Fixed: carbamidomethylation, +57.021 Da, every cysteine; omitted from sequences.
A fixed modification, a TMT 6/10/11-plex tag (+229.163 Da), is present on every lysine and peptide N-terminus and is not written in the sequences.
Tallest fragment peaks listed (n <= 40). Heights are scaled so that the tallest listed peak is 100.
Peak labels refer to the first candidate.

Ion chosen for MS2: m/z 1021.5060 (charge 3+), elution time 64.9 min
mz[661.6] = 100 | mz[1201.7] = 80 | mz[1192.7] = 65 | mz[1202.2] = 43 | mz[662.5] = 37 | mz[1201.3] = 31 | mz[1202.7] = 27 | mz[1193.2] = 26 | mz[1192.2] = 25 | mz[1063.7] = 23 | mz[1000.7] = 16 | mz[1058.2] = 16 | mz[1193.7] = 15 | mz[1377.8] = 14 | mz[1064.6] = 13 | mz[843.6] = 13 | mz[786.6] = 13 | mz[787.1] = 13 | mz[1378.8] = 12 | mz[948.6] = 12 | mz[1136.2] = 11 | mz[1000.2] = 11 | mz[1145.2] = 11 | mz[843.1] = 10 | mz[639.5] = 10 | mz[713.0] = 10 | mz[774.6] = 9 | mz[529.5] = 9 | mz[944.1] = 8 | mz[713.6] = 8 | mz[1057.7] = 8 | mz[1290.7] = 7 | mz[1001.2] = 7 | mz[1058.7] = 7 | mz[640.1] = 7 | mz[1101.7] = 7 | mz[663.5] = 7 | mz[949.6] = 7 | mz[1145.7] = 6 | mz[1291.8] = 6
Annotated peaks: y7 = 661.6, y8 = 774.6, y10 = 948.6, y11 = 1063.7, y13 = 1290.7, y14 = 1377.8, b3 = 529.5, b11++ = 639.5, b12++ = 713.0, b13++ = 786.6, b14++ = 843.1, b17++ = 1000.2, b18++ = 1057.7, b21++ = 1201.3, b21-H2O++ = 1192.2, y7 isotope = 662.5, y10 isotope = 949.6, y11 isotope = 1064.6, y13 isotope = 1291.8, y14 isotope = 1378.8
Possible identities: {"SPDSHPADGIAFFISNIDSSIPSGSTGR at M+1": "possible, 60%", "SPDSHPADGIAFFISN(deam)IDSSIPSGSTGR": "unlikely, 15%", "something unlisted": "unlikely, 25%"}
Measured neutral mass: 3061.496 Da (M+1 peak)

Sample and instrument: Cortex lysed in SDS, S-trap tryptic digestion, N-glycopeptide enrichment by HILIC and multi-lectin (ConA, WGA, RCA120), PNGase F deglycosylation, TMT 10-plex labelling, high-pH fractionation into 15 fractions, Orbitrap Fusion Lumos LC-MS/MS. The sample: organism: Mus musculus; material: cerebral cortex; time: adult; extract: N-glycopeptides (HILIC and multi-lectin enrichment, PNGase F deglycosylated); fraction: 11. Digestion: trypsin. Which instrument and fragmentation? Orbitrap Fusion Lumos and CID. Fragment tolerance: 0.5 m/z.